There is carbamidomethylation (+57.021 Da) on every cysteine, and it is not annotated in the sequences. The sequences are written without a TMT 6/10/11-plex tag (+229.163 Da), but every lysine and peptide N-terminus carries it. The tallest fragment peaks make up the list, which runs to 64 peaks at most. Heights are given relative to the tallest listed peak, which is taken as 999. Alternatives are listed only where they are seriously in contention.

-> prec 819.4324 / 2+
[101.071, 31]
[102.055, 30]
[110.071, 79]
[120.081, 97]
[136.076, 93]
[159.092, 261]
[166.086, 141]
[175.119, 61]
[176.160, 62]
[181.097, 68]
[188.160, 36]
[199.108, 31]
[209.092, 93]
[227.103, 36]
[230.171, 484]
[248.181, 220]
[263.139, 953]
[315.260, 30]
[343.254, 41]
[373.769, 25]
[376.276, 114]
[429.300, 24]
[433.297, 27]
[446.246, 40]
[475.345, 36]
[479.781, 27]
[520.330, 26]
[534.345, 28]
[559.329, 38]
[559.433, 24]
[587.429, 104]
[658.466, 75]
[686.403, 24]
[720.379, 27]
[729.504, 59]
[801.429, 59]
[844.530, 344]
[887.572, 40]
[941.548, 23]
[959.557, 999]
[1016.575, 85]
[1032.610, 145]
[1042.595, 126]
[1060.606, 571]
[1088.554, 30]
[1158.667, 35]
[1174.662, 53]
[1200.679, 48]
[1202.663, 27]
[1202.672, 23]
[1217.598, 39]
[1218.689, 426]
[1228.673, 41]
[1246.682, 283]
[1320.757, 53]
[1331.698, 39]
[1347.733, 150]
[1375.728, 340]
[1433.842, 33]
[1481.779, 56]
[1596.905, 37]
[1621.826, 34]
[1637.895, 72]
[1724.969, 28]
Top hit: KAADDTWEPF (confident, 99%)
PTMs: only the fixed ones
Chemical formula: C70[13C]8H114N14[15N]2O22
Intensity explained: 75%
Bonds covered: 9 of 9
Source protein: Transthyretin (TTR, P02766)
Position in protein: 55-64
Protein's organism: Homo sapiens
Neutral mass: 1636.850 Da
Termini: one end was not made by the enzyme
Residues the ladder does not order: none
Interpreted peaks: 102.055 [Imm-E], 120.081 [Imm-F], 159.092 [Imm-W], 166.086 [y1+], 199.108 [internal-EP-CO], 209.092 [internal-EP-H2O], 227.103 [internal-EP], 230.171 [tag ion], 263.139 [y2+], 559.433 [a1+], 587.429 [b1+], 658.466 [b2+], 729.504 [b3+], 844.530 [b4+], 941.548 [b5-H2O+], 959.557 [b5+], 1032.610 [a6+], 1042.595 [b6-H2O+], 1060.606 [b6+], 1218.689 [a7+], 1228.673 [b7-H2O+], 1246.682 [b7+], 1347.733 [a8+], 1375.728 [b8+]

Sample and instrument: The sample under study is from Homo sapiens. Sample details: material: esophageal biopsy; multiplexed: Barrett's esophagus, paired adjacent normal and non-Barrett's control biopsies. Digestion: trypsin. The experiment used Q Exactive HF-X as its mass spectrometer. Fragment m/z values are singly charged equivalents where a charge could be assigned, and as recorded otherwise.